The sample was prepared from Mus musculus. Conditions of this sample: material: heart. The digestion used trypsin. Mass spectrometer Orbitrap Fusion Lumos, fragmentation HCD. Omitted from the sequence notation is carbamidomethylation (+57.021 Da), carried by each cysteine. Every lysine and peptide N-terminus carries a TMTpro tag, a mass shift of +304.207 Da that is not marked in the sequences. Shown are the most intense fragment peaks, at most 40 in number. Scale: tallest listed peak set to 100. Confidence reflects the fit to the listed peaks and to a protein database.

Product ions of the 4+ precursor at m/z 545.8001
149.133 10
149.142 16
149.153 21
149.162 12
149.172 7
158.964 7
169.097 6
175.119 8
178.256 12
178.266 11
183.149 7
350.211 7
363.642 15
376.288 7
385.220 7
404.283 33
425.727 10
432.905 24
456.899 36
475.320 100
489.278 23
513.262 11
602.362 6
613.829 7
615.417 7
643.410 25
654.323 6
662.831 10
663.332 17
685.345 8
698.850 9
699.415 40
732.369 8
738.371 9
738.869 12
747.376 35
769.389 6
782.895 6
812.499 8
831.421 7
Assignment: VAPAPAGVFTDIPISNIR with a calcium ion in place of two protons (+37.947 Da) (unlocalised) (good, 90%)
Measured neutral mass: 2179.171 Da
Interpreted peaks: {"475.320": "b2", "699.415": "y6", "404.283": "b1", "643.410": "b4", "489.278": "y4", "812.499": "y7", "685.345": "y12++", "175.119": "y1", "615.417": "a4", "350.211": "y6++", "376.288": "a1", "385.220": "y3-NH3", "602.362": "y5", "769.389": "y14++", "169.097": "internal AP"}